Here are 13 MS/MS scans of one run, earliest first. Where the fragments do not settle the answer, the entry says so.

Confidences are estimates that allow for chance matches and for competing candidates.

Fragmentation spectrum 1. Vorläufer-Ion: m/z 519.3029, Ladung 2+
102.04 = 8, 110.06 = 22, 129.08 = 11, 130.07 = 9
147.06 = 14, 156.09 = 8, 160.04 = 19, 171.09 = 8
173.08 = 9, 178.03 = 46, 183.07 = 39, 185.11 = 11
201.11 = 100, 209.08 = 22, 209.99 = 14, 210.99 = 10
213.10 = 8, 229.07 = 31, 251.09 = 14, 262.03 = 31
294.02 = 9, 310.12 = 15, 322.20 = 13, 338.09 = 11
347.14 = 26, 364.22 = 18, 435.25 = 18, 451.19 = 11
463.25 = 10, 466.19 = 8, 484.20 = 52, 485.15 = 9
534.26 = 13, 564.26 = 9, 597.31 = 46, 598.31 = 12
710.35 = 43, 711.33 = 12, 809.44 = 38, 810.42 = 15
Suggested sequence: EVVLLHAEK, high, 99%
Monoisotopic mass: 1036.5917 Da
Matched intensity: 56%
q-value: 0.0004
Fragment annotation: 102.04 is a1; 110.06 is immonium H; 129.08 is y1-H2O; 147.06 is y1; 201.11 is a2; 229.07 is b2; 310.12 is b3-H2O; 347.14 is y3; 466.19 is y4-H2O; 484.20 is y4; 485.15 is y4 isotope; 597.31 is y5; 598.31 is y5 isotope; 710.35 is y6; 711.33 is y6 isotope; 809.44 is y7; 810.42 is y7 isotope

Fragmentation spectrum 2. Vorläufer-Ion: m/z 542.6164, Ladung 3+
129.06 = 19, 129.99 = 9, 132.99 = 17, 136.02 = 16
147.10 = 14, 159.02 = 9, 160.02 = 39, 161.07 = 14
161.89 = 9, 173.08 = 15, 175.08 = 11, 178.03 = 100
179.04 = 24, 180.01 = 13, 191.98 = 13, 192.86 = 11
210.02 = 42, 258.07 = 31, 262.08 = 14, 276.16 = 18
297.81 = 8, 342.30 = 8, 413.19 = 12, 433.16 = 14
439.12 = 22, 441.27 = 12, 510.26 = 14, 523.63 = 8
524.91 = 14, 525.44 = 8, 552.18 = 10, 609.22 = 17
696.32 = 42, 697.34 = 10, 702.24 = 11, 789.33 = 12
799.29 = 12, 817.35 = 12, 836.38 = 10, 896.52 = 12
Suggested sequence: RKGVC[Carbamidomethyl]ESISGIYEK, high, 99%
Monoisotopic mass: 1624.8243 Da
Matched intensity: 30%
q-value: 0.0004
Fragment annotation: 129.06 is a1 or y1-H2O; 136.02 is immonium Y; 147.10 is y1; 276.16 is y2; 342.30 is b3; 439.12 is y3; 441.27 is b4; 552.18 is y4; 609.22 is y5; 696.32 is y6; 697.34 is y6 isotope; 817.35 is b7; 896.52 is y8

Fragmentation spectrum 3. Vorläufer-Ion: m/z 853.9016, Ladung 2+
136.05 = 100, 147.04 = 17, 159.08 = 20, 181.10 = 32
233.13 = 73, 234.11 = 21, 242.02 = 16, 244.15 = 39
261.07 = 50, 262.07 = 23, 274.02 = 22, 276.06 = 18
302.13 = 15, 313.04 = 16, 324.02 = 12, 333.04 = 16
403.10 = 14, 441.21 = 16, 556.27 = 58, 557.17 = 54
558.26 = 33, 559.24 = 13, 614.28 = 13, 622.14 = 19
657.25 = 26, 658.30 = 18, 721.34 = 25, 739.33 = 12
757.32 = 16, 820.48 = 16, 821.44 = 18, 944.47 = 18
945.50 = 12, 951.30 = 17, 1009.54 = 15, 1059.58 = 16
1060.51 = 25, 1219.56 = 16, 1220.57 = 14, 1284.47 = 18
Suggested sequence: FLYC[Carbamidomethyl]DGMVVM[Oxidation]NTLK, fairly high, 90%
Monoisotopic mass: 1705.7878 Da
Matched intensity: 39%
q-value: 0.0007
Fragment annotation: 136.05 is immonium Y; 147.04 is y1; 233.13 is a2; 242.02 is y2-H2O; 261.07 is b2; 556.27 is a4; 622.14 is y5; 721.34 is y6; 820.48 is y7; 951.30 is y8

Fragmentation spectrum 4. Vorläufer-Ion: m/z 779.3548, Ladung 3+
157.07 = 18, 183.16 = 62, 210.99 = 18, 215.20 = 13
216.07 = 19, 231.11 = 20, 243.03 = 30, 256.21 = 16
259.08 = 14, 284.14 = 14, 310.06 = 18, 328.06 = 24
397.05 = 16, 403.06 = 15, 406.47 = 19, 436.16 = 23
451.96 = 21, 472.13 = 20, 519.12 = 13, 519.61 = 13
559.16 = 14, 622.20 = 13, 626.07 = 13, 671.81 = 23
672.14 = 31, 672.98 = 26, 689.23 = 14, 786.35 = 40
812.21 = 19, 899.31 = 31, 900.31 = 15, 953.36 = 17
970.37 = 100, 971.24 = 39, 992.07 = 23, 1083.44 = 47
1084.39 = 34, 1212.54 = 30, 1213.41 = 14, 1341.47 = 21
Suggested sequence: GGEGAHYNLAIEESC[Carbamidomethyl]TFGDPIV, fairly high, 90%
Monoisotopic mass: 2335.0427 Da
Matched intensity: 51%
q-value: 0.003
Fragment annotation: 216.07 is a3; 231.11 is y2; 310.06 is y3-H2O; 328.06 is y3; 672.14 is b7; 786.35 is b8; 899.31 is b9; 900.31 is b9 isotope; 953.36 is b10-NH3; 970.37 is b10; 971.24 is b10 isotope; 1083.44 is b11; 1084.39 is b11 isotope; 1212.54 is b12; 1213.41 is b12 isotope; 1341.47 is b13

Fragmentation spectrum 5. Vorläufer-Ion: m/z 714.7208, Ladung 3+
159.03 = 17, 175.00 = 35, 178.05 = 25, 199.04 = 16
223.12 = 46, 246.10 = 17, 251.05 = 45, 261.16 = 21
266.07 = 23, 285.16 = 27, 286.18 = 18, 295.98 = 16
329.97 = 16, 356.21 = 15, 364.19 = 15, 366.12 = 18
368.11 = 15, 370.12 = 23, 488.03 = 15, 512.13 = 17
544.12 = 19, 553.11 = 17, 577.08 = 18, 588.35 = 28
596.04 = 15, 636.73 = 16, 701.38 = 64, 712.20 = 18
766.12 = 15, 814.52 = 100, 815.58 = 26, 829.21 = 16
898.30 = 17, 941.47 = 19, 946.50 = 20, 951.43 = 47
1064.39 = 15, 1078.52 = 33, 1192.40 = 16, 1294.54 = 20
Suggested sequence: HLHFVDVDDLHIITQALR, fairly high, 90%
Monoisotopic mass: 2141.1382 Da
Matched intensity: 53%
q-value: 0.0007
Fragment annotation: 175.00 is y1; 223.12 is a2; 251.05 is b2; 370.12 is b3-H2O; 588.35 is y5; 701.38 is y6; 712.20 is b12-H2O++; 814.52 is y7; 815.58 is y7 isotope; 946.50 is y16++; 951.43 is y8; 1064.39 is y9; 1078.52 is b9; 1294.54 is y11

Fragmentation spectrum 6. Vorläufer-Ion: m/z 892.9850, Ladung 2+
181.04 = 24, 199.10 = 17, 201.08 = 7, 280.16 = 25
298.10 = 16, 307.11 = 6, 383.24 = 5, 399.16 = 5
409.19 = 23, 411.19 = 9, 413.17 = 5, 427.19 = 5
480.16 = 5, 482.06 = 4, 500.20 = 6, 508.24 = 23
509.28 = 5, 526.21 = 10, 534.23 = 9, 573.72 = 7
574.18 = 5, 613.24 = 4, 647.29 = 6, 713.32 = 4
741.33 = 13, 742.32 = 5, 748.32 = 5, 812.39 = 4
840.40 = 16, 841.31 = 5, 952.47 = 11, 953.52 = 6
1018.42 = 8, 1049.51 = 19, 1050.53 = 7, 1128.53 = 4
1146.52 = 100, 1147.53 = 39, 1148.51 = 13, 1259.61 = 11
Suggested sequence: DLPTVLPPGFTIGAVC[Carbamidomethyl]K, high, 99%
Monoisotopic mass: 1783.9542 Da
Matched intensity: 65%
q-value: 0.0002
Fragment annotation: 201.08 is a2; 298.10 is a3; 307.11 is y2; 399.16 is a4; 409.19 is b4-H2O; 427.19 is b4; 508.24 is b5-H2O; 509.28 is b5-H2O isotope; 526.21 is b5; 534.23 is y5; 573.72 is y11++; 647.29 is y6; 748.32 is y7; 952.47 is y9; 953.52 is y9 isotope; 1049.51 is y10; 1050.53 is y10 isotope; 1128.53 is y11-H2O; 1146.52 is y11; 1147.53 is y11 isotope; 1259.61 is y12

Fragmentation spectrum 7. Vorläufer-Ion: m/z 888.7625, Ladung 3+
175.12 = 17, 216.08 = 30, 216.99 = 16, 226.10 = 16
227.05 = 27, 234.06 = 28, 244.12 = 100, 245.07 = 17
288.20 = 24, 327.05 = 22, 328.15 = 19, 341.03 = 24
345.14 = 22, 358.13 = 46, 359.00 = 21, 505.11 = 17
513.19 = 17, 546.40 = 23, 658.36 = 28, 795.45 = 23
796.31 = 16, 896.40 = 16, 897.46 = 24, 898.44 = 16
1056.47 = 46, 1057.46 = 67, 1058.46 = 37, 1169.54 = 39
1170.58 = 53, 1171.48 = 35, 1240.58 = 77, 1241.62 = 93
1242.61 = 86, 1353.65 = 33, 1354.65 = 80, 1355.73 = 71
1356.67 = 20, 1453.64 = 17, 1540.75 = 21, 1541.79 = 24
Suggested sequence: DQNFFESQESVIALC[Carbamidomethyl]THLQELR, high, 99%
Monoisotopic mass: 2663.2650 Da
Matched intensity: 40%
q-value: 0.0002
Fragment annotation: 175.12 is y1; 216.08 is a2; 226.10 is b2-H2O; 227.05 is b2-NH3; 244.12 is b2; 288.20 is y2; 341.03 is b3-NH3; 358.13 is b3; 505.11 is b4; 658.36 is y5; 795.45 is y6; 896.40 is y7; 1056.47 is y8; 1169.54 is y9; 1240.58 is y10; 1353.65 is y11

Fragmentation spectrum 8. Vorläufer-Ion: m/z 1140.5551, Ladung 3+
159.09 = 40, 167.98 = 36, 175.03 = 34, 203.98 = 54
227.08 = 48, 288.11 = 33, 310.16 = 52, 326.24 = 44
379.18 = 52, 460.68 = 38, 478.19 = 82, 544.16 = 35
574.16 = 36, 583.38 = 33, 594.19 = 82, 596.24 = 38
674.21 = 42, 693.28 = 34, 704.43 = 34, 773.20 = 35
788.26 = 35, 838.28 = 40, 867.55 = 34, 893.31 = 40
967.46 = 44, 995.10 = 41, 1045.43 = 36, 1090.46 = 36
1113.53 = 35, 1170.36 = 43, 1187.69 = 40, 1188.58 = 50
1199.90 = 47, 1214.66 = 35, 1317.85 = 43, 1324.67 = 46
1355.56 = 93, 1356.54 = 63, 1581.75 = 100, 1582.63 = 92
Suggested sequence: [Gln->pyro-Glu]-QVVSVVQDEDAGLPFEAAPEPAPSSPDSVTELR, fairly high, 90%
Monoisotopic mass: 3418.6416 Da
Matched intensity: 38%
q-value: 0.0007
Fragment annotation: 175.03 is y1; 288.11 is y2; 310.16 is b3; 379.18 is b4-H2O; 704.43 is y6; 838.28 is b8; 967.46 is b9; 1090.46 is y10; 1187.69 is y11; 1355.56 is y13; 1356.54 is y13 isotope; 1581.75 is y15; 1582.63 is y15 isotope

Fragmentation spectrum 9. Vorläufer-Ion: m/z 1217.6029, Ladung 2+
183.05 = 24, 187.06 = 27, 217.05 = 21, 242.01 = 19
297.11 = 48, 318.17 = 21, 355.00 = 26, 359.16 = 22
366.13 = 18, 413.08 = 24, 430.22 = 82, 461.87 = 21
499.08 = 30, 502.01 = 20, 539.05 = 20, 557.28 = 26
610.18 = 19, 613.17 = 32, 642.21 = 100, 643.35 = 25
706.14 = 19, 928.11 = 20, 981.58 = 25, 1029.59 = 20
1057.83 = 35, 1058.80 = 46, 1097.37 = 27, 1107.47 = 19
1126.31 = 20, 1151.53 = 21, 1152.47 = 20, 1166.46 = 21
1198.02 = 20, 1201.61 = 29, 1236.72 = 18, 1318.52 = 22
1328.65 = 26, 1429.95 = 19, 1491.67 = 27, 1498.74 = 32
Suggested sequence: FPQALEDAAYILVM[Oxidation]VDPDAPSR, fairly high, 90%
Monoisotopic mass: 2433.1886 Da
Matched intensity: 35%
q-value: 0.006
Fragment annotation: 217.05 is a2; 355.00 is b3-H2O; 359.16 is y3; 430.22 is y4; 557.28 is b5; 642.21 is y6; 643.35 is y6 isotope; 1201.61 is b11-H2O; 1328.65 is y12; 1491.67 is y13

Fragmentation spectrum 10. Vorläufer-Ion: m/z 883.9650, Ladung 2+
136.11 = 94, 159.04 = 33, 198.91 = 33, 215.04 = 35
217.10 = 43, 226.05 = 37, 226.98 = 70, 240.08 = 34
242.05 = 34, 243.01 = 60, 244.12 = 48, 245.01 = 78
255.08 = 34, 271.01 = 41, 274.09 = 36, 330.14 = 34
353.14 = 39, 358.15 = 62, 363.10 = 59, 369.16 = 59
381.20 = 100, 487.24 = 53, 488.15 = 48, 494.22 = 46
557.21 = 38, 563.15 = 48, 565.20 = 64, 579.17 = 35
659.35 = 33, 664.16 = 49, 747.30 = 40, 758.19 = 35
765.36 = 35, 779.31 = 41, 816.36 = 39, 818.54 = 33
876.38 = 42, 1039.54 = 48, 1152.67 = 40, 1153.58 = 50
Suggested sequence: EDIEQLFLDVALFSK, high, 99%
Monoisotopic mass: 1765.9138 Da
Matched intensity: 39%
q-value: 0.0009
Fragment annotation: 217.10 is a2; 226.98 is b2-H2O; 245.01 is b2; 330.14 is a3; 358.15 is b3; 381.20 is y3; 487.24 is b4; 494.22 is y4; 565.20 is y5; 664.16 is y6; 779.31 is y7; 1039.54 is y9; 1152.67 is y10

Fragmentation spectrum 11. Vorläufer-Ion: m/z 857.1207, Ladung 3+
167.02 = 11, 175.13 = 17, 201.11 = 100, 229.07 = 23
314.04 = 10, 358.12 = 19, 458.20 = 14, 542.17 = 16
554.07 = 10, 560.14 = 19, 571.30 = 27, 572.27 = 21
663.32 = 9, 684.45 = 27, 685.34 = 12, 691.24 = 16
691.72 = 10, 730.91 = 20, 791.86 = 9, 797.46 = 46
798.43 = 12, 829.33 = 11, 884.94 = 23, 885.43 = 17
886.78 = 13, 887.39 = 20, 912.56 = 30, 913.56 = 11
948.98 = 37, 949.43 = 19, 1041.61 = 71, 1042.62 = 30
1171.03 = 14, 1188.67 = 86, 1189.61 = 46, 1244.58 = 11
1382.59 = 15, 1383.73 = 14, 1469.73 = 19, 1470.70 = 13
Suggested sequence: DIEDSIKGELSGHFEDLLLAIVR, high, 99%
Monoisotopic mass: 2568.3435 Da
Matched intensity: 86%
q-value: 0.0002
Fragment annotation: 175.13 is y1; 201.11 is a2; 229.07 is b2; 358.12 is b3; 458.20 is y4; 542.17 is b5-H2O; 560.14 is b5; 571.30 is y5; 663.32 is y11++; 684.45 is y6; 685.34 is y6 isotope; 691.24 is b13++; 791.86 is y14++; 797.46 is y7; 798.43 is y7 isotope; 829.33 is b15++; 884.94 is y16++; 887.39 is b16++; 912.56 is y8; 913.56 is y8 isotope; 948.98 is y17++; 1041.61 is y9; 1042.62 is y9 isotope; 1171.03 is y21++; 1188.67 is y10; 1189.61 is y10 isotope; 1244.58 is b12; 1382.59 is y12; 1383.73 is y12 isotope; 1469.73 is y13; 1470.70 is y13 isotope

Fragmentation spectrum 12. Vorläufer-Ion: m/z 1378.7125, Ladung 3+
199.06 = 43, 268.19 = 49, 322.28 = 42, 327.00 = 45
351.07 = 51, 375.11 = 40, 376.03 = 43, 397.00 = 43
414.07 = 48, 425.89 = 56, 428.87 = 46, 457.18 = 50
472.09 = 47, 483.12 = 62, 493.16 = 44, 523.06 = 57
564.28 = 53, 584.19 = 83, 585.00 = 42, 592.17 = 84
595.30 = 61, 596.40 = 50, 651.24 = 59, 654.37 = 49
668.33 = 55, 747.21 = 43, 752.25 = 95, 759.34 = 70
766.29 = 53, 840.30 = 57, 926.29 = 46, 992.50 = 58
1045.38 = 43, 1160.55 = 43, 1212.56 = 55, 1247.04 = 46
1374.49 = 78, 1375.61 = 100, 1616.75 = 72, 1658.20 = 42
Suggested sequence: TPSVAQIGISVELLDSLAQQTPVGNAAVSSVDSFTQFTQK, low, 60%
Fragment annotation: 199.06 is b2; 376.03 is y3; 523.06 is y4; 584.19 is b6; 585.00 is b6 isotope; 651.24 is y5; 752.25 is y6; 1374.49 is y12

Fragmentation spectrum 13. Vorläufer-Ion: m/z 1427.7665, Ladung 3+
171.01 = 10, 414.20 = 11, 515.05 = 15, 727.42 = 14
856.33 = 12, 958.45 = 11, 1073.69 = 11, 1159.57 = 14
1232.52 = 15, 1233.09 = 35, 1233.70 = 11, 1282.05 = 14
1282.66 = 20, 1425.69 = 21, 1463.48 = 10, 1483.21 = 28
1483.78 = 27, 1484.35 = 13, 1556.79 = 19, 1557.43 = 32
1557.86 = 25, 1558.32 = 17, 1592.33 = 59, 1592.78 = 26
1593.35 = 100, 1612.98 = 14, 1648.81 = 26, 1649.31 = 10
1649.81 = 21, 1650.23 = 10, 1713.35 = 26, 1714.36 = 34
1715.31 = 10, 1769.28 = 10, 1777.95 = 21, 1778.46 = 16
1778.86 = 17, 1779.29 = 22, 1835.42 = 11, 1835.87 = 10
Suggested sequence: VADQAELEEIAFDSSLVFTATEFRPAPLQAVLPGLLGPLR, fairly high, 90%
Monoisotopic mass: 4280.2733 Da
Matched intensity: 42%
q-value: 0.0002
Fragment annotation: 171.01 is b2; 414.20 is b4; 727.42 is b7; 856.33 is b8; 958.45 is y18++; 1159.57 is y22++; 1233.09 is y23++; 1282.66 is y24++; 1425.69 is y27++; 1483.21 is y28++; 1556.79 is y29++; 1592.33 is y30++; 1648.81 is y31++; 1713.35 is y32++; 1777.95 is y33++; 1779.29 is b33++

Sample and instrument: Digest: trypsin. Note that fragmentation was by HCD. Fragment m/z values are accurate only to about 0.5.